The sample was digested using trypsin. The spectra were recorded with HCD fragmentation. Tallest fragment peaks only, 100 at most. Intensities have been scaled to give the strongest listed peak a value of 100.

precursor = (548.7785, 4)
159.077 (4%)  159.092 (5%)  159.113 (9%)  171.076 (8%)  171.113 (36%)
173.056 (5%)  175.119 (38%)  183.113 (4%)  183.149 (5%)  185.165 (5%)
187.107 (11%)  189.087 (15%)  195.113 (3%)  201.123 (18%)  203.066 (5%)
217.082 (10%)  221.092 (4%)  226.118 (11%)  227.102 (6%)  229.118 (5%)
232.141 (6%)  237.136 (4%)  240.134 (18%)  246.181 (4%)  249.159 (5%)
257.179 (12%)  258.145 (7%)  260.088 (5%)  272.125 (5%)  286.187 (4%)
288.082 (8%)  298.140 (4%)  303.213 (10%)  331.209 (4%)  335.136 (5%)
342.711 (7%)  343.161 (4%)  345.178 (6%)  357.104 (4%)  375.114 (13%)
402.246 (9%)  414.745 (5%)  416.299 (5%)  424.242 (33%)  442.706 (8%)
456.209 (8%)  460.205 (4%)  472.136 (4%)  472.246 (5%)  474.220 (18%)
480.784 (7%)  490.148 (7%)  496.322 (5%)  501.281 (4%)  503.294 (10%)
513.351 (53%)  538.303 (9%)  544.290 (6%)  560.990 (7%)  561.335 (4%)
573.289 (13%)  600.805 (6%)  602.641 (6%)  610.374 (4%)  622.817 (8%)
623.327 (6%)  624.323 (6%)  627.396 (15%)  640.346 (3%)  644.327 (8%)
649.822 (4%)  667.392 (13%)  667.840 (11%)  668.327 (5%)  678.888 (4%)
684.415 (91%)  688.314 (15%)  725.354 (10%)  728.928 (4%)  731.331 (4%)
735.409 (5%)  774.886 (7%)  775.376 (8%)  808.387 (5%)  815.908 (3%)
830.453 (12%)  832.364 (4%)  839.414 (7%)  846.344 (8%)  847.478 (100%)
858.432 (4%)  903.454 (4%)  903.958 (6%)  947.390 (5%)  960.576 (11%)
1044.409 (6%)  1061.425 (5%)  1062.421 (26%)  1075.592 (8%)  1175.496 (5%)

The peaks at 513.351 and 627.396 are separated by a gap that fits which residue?
Measured gap 114.045 versus residue mass 114.043: a match to asparagine (N).

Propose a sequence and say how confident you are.
AVSEKEVDSGN(deam)DIYGNPIKR (confidence 0.99)

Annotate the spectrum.
* 159.113 = int VS-CO
* 171.113 = b2
* 173.056 = int GN(deam)
* 175.119 = y1
* 187.107 = int VS
* 189.087 = int SE-CO
* 201.123 = int EV-CO
* 203.066 = int DS
* 217.082 = int SE
* 221.092 = int YG
* 229.118 = int EV
* 240.134 = b3-H2O
* 257.179 = y4++
* 258.145 = b3
* 260.088 = int DSG
* 286.187 = y2-NH3
* 288.082 = int GN(deam)D
* 303.213 = y2
* 335.136 = int YGN
* 342.711 = y6++
* 345.178 = int SEK
* 375.114 = int DSGN(deam)
* 416.299 = y3
* 424.242 = y7++
* 474.220 = int SEKE
* 480.784 = y8++
* 496.322 = y4-NH3
* 513.351 = y4
* 538.303 = y9++
* 602.641 = y16+++
* 610.374 = y5-NH3
* 624.323 = y11++
* 627.396 = y5
* 644.327 = b6
* 667.392 = y6-NH3
* 667.840 = y12++
* 684.415 = y6
* 725.354 = y13++
* 774.886 = y14++
* 830.453 = y7-NH3
* 839.414 = y15++
* 847.478 = y7
* 903.454 = y16++
* 903.958 = y16++ isotope
* 1075.592 = y9

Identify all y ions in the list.
y1, y2, y3, y4, y5, y6, y7, y8, y9, y11, y12, y13, y14, y15 and y16.

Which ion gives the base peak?
The peak at m/z 847.478 belongs to y7, i.e. the last 7 residues (YGNPIKR), charge 1+.

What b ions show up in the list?
b2, b3 and b6.